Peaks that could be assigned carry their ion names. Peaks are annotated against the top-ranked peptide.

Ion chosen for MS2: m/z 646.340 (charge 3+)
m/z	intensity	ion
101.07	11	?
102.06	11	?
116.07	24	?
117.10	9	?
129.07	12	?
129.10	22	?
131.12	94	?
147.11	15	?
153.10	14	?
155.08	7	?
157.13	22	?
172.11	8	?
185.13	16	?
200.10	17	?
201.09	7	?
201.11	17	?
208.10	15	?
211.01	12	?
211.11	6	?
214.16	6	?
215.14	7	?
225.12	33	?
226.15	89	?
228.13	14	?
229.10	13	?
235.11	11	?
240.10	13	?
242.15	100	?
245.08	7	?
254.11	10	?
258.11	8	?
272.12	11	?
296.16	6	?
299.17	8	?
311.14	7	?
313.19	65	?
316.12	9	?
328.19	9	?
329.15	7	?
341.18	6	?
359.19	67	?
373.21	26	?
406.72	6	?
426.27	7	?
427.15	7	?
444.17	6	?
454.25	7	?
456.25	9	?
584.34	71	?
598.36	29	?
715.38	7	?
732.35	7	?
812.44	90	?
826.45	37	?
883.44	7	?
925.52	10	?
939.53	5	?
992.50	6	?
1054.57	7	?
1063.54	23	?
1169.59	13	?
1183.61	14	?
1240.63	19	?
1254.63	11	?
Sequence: not identified
Measured neutral mass: 1935.998 Da

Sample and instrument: Material from Bacillus subtilis subsp. subtilis str. 168 was analysed. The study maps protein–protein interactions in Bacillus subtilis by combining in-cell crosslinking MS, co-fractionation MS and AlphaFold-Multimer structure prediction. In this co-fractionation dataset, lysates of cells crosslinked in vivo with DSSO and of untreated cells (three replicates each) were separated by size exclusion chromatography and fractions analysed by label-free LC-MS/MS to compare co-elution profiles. Sample conditions: strain: 168. The proteins were cleaved with trypsin. MS used: Q Exactive.